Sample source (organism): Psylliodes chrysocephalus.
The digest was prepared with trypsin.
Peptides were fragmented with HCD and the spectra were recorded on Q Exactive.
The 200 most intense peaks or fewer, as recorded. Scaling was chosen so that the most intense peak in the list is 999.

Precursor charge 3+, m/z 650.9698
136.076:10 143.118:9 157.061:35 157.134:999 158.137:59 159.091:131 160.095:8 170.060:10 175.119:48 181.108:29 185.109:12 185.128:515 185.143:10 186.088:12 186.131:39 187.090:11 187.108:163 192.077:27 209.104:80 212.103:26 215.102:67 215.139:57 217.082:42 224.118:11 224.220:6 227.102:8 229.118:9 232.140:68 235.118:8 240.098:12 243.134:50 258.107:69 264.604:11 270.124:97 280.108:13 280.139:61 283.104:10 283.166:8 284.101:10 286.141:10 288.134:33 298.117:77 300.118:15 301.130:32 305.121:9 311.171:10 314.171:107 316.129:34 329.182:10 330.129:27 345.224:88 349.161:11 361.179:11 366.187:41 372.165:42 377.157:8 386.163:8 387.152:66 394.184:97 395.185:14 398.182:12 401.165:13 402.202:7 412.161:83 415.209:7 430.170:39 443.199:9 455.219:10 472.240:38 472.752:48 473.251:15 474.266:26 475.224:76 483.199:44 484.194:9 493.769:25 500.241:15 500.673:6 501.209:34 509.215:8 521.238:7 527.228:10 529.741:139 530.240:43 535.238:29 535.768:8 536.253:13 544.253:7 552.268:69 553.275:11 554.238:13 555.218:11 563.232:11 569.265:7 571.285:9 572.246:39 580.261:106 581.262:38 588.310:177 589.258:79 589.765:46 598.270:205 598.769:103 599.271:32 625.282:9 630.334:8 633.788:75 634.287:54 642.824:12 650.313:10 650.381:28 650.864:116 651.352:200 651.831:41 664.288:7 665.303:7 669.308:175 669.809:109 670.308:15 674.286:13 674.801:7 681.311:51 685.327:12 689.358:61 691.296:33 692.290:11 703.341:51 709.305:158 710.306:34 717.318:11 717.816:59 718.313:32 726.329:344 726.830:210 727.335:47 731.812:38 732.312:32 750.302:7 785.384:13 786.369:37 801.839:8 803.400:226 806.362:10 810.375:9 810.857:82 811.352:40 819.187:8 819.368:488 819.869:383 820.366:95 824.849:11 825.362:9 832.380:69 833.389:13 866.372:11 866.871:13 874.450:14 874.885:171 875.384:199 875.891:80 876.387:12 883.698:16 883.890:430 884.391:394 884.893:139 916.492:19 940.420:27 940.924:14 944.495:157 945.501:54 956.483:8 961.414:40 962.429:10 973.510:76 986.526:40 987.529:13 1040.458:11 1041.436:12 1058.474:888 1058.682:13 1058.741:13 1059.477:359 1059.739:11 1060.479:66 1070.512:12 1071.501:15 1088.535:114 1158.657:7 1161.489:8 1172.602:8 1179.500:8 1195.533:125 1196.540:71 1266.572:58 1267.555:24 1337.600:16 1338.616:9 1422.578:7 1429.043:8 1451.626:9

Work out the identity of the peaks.
175.119: y1+
232.140: y2+
345.224: y3+
474.266: y4+
588.310: y5+
703.341: y6+
832.380: y7+
961.414: y8+
1058.474: y9+
529.741: y9++
1195.533: y10+
598.270: y10++
1266.572: y11+
633.788: y11++
1337.600: y12+
669.308: y12++
726.329: y13++
819.368: y14++
883.890: y15++
185.128: b2+
314.171: b3+
685.327: b6+
571.285: y5-NH3+
1040.458: y9-H2O+
717.318: y13-H2O++
717.816: y13-NH3++
810.857: y14-NH3++
874.885: y15-H2O++
157.134: a2+
181.108: int. AH-CO
186.088: int. NA
209.104: int. AH
215.139: int. LE-CO
227.102: int. PE
235.118: int. HP
243.134: int. LE
280.139: int. AAH
288.134: int. EW-CO
298.117: int. EW-H2O
301.130: int. WN
316.129: int. EW
372.165: int. WNA
394.184: int. NAAH
412.161: int. EWN-H2O
430.170: int. EWN
501.209: int. EWNA
159.091: imm W
158.137: a2+ isotope
160.095: imm W isotope
186.131: b2+ isotope
395.185: int. NAAH isotope
530.240: y9++ isotope
598.769: y10++ isotope
599.271: y10++ 2nd isotope
634.287: y11++ isotope
669.809: y12++ isotope
670.308: y12++ 2nd isotope
718.313: y13-NH3++ isotope
726.830: y13++ isotope
727.335: y13++ 2nd isotope
811.352: y14-NH3++ isotope
819.869: y14++ isotope
820.366: y14++ 2nd isotope
833.389: y7+ isotope
875.384: y15-H2O++ isotope
875.891: y15-H2O++ 2nd isotope
876.387: y15-H2O++ 3rd isotope
884.391: y15++ isotope
884.893: y15++ 2nd isotope
1059.477: y9+ isotope
1060.479: y9+ 2nd isotope
1196.540: y10+ isotope

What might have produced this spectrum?
ALEWNAAHPEEDNEIGR
P(correct): 0.99
Probably mixed in: DVDGLNTINEGR, charge 2, m/z 651.81; its peaks: b2+ 215.102, b3+ 330.129, b4+ 387.152, y4+ 475.224, y6+ 689.358, y7+ 803.400, y9+ 973.510, b10+ 1071.501, y10+ 1088.535